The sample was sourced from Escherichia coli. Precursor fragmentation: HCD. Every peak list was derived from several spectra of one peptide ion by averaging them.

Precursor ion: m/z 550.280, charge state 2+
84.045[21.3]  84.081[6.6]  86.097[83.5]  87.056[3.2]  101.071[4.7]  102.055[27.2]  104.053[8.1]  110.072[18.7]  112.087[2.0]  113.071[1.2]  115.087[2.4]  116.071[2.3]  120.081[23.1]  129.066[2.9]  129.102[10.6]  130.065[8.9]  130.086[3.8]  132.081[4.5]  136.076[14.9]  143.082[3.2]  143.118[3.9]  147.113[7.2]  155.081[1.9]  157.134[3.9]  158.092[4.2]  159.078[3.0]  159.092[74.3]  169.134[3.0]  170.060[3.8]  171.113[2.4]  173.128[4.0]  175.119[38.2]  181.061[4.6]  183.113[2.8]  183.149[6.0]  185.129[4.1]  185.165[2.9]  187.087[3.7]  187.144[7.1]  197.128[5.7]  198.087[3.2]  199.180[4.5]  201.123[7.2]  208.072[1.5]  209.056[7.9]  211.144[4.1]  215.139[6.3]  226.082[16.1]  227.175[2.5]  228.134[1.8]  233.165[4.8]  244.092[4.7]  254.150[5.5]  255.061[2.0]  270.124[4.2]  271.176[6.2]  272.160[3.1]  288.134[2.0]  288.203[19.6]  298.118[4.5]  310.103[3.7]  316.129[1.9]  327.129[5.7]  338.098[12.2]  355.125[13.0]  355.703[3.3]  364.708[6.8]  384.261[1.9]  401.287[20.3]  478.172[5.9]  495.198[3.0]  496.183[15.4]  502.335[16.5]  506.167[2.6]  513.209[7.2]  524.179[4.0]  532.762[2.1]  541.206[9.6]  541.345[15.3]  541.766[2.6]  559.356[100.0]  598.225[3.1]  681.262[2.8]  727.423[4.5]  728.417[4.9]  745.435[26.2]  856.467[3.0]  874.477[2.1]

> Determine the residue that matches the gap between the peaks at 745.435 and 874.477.
The match is glutamate (E): gap 129.042, residue mass 129.043.

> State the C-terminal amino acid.
Arginine, written R.

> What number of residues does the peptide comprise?
The peptide is 9 residues long.

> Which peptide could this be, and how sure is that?
Q(-17.03)NEWGTLLR
Chance of being right: 0.99
Alternative assignments: none close

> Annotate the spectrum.
  84.045 a(1)
  86.097 L/I immonium
  87.056 N immonium
  102.055 E immonium
  112.087 R-NH3 immonium
  158.092 y(1)-NH3
  159.078 internal GT
  159.092 W immonium
  175.119 y(1)
  187.144 internal TL-CO
  197.128 internal TL-H2O
  198.087 a(2)
  199.180 internal LL-CO
  208.072 b(2)-H2O
  209.056 b(2)-NH3
  215.139 internal TL
  226.082 b(2)
  227.175 internal LL
  244.092 internal NE
  254.150 internal GTL-H2O
  271.176 y(2)-NH3
  272.160 internal GTL
  288.134 internal EW-CO
  288.203 y(2)
  298.118 internal EW-H2O
  316.129 internal EW
  327.129 a(3)
  338.098 b(3)-NH3
  355.125 b(3)
  364.708 y(6)-NH3++
  384.261 y(3)-NH3
  401.287 y(3)
  502.335 y(4)
  513.209 a(4)
  524.179 b(4)-NH3
  541.206 b(4)
  541.345 y(5)-H2O
  541.766 precursor-NH3++
  559.356 y(5)
  598.225 b(5)
  681.262 b(6)-H2O
  727.423 y(6)-H2O
  745.435 y(6)
  856.467 y(7)-H2O
  874.477 y(7)

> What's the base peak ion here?
The peak at m/z 559.356 is the ion y(5), which here means the last 5 residues (GTLLR), charge 1+.

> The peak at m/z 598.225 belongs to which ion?
The signal at m/z 598.225 corresponds to b(5), namely the first 5 residues (QNEWG), charge 1+.

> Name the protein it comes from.
Intermembrane phospholipid transport system binding protein MlaC (mlaC, P0ADV7), residues 178 to 186.